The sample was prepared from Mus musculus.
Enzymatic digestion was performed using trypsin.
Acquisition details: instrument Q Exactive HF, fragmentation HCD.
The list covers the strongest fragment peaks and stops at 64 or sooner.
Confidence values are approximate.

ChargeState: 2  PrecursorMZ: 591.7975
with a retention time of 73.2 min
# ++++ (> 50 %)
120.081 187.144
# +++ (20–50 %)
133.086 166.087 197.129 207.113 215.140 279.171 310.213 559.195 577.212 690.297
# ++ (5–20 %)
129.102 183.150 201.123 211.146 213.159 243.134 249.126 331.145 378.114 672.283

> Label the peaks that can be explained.
166.087 = y1 +F; 279.171 = y2 +L; 331.145 = b3 +QAM; 577.212 = b5 +MD; 690.297 = b6 +I; 672.283 = b6-H2O; 187.144 = int(IT-CO); 197.129 = int(IT-H2O); 215.140 = int(IT); 378.114 = int(MMD); 120.081 = Imm-F

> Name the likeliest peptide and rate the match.
QAMMDIITLF (0.99)

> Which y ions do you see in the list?
y1 and y2.

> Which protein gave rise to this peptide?
Carnitine O-palmitoyltransferase 1, liver isoform (Cpt1a, P97742), residues 756 to 765.